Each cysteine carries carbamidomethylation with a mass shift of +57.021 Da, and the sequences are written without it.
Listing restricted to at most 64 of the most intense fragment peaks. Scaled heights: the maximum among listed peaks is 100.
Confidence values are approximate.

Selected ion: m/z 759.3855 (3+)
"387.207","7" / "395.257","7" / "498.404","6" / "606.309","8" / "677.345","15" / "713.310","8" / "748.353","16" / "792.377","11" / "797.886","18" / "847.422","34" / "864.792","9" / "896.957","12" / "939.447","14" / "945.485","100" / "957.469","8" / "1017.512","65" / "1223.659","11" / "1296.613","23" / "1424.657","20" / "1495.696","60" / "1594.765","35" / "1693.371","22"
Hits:
1. LEGSPVVVAQNDKFDASMVNR - high
Modified residues: none | Intensity explained: 85% | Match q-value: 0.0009 | Precursor neutral mass: 2275.135 Da
Ions assigned: 606.309 is y_5; 677.345 is y_6; 792.377 is y_7; 939.447 is y_8; 1296.613 is y_11; 1424.657 is y_12; 1495.696 is y_13; 748.353 is y_13++; 1594.765 is y_14; 797.886 is y_14++; 847.422 is y_15++; 896.957 is y_16++; 945.485 is y_17++; 1017.512 is y_19++

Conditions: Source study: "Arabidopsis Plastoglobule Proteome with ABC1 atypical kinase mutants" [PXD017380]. This sample is of Arabidopsis thaliana origin. The sample: strain: Col-0; time: 2.5 weeks growth; medium: soil, 16 hour photoperiod. The digest was prepared with trypsin. For these measurements the instrument was Q Exactive.